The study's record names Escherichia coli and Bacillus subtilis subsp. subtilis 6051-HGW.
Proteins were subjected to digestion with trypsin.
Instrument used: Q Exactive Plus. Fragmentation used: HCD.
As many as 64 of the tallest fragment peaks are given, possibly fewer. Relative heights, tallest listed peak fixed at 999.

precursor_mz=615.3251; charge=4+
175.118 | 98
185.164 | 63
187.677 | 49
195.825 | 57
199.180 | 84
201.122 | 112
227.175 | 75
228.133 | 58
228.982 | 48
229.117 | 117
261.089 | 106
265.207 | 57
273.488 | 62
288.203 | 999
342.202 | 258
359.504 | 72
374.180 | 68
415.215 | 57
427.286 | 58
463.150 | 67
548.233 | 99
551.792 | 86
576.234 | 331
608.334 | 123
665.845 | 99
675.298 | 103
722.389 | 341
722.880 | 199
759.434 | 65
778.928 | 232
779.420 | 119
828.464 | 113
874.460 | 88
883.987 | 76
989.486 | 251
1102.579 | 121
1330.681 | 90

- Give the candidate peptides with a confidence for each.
  MESDLVQVLLDLLDDKEVDLR
Reliability: high

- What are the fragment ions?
  175.118 = y1, 199.180 = internal LL-CO, 201.122 = internal DL-CO, 227.175 = internal LL, 228.133 = internal VQ, 229.117 = internal DL, 261.089 = b2, 288.203 = y2, 342.202 = internal LLD, 415.215 = internal SDLV, 463.150 = b4, 551.792 = y9^2+, 576.234 = b5, 608.334 = y10^2+, 665.845 = y11^2+, 675.298 = b6, 722.389 = y12^2+, 759.434 = y6, 778.928 = y13^2+, 828.464 = y14^2+, 874.460 = y7, 883.987 = y15-NH3^2+, 989.486 = y8, 1102.579 = y9, 1330.681 = y11

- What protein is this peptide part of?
  Phosphoribosylamine--glycine ligase (purD, P12039, Bacillus subtilis), residues 300 to 320.